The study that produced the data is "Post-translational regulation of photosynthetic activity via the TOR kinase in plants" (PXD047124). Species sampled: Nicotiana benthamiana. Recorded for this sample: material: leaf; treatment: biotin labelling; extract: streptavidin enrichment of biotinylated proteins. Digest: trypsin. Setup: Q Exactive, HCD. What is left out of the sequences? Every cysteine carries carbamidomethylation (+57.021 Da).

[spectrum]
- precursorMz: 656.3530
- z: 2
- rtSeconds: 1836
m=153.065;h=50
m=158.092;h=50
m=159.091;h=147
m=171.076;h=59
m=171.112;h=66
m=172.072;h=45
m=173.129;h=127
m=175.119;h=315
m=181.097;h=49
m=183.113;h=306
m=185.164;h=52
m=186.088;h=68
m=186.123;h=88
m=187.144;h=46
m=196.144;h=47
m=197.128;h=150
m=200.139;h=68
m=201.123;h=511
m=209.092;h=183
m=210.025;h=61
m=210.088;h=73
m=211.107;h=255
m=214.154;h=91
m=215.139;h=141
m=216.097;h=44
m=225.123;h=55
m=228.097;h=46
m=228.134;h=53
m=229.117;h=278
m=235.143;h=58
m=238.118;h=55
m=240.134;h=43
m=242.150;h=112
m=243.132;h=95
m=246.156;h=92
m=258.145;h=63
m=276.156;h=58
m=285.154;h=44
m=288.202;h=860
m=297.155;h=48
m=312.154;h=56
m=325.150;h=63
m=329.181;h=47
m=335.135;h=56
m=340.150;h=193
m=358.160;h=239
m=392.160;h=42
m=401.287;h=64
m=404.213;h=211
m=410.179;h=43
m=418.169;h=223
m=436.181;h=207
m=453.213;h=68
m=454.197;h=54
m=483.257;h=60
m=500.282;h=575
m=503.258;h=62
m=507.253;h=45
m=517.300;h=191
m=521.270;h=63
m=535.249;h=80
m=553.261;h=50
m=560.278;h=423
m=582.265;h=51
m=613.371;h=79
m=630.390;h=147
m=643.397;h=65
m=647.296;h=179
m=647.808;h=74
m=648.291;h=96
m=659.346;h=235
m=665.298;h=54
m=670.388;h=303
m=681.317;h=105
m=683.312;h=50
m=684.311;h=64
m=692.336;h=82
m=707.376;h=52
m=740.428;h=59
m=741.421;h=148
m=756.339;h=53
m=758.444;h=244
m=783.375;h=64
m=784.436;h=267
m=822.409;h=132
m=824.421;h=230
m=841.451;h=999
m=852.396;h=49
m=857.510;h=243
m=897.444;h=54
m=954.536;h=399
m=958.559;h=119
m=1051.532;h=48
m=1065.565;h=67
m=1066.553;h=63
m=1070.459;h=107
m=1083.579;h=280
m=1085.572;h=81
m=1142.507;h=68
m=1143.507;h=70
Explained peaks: 841.451 -> y8, 288.202 -> y2, 500.282 -> y4, 201.123 -> a2, 954.536 -> y9, 175.119 -> y1, 670.388 -> y6, 1083.579 -> y10, 229.117 -> b2, 784.436 -> y7, 211.107 -> b2-H2O, 358.160 -> b3, 824.421 -> y8-NH3, 340.150 -> b3-H2O, 215.139 -> int(EL-CO), 681.317 -> b7-H2O, 243.132 -> int(EL), 613.371 -> y5, 1065.565 -> y10-H2O, 171.112 -> int(LG), 1066.553 -> y10-NH3, 483.257 -> y4-NH3, 225.123 -> int(EL-H2O), 158.092 -> y1-NH3, 172.072 -> int(GN), 285.154 -> int(LGN)
Call: EVELGNGLPDIR
Reliability: 90%
Theoretical neutral mass: 1310.6830 Da
Precursor mass error: +6.4 ppm
Matched intensity: 48%
Observed mass: 1310.691 Da
Order taken from the database: E1-V2, P9-D10
Probable co-eluting peptide: NAHSATTWSGQYVGGAEAR (3+, m/z 654.97): 186.088 -> b2, 246.156 -> y2, 410.179 -> b4, 503.258 -> y5, 560.278 -> y6, 582.265 -> b6, 659.346 -> y7, 683.312 -> b7, 822.409 -> y8